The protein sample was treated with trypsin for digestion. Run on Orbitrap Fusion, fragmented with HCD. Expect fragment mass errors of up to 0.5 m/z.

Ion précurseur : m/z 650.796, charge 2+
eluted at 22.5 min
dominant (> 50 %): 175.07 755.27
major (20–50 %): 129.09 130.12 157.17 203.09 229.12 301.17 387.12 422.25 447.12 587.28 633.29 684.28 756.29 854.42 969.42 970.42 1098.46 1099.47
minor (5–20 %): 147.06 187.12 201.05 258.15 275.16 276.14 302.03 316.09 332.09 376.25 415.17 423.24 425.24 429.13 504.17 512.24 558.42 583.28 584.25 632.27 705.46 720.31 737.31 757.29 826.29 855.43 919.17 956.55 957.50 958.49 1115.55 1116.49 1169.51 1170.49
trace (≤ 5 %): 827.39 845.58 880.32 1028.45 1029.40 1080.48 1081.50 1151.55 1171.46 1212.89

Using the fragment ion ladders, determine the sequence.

With m/z 650.796 and charge 2+, the precursor has a neutral mass of 1299.577 Da.

Series: y; read from: C-terminus; start: water plus a proton (19.018):
y? 425.24: +406.22 = a gap of unknown composition
y? 512.24: +87.00 = S
y? 583.28: +71.04 = A
y? 684.28: +101.00 = T
y? 755.27: +70.99 = A
y? 854.42: +99.15 = V
y? 969.42: +115.00 = D
y? 1098.46: +129.04 = E
y? 1169.51: +71.05 = A
Interval from the last y ion to the full peptide (MH+): 131.07 = M

b series from the N-terminal end, starting value H+ (1.007):
b2 203.09: +202.08 = possibly A + M, or C + V, or D + S, or T + T (order not shown)
b3 332.09: +129.00 = E
b4 447.12: +115.03 = D

Sequence with mass gaps: MAEDVATAS[406.22].

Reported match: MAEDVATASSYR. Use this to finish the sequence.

The gap of 406.22 is SYR, calculated 406.196.
Total: 1299.577 Da calculated, 1299.577 Da from the precursor.

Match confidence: confident, 99%
Fragment ions:
425.24: y3
512.24: y4
583.28: y5
684.28: y6
755.27: y7
854.42: y8
969.42: y9
1098.46: y10
1169.51: y11
203.09: b2
332.09: b3
447.12: b4
737.31: y7-H2O
1080.48: y10-H2O
1151.55: y11-H2O
429.13: b4-H2O
175.07: y1 or a2
756.29: y7 iso1
855.43: y8 iso1
970.42: y9 iso1
1099.47: y10 iso1
1170.49: y11 iso1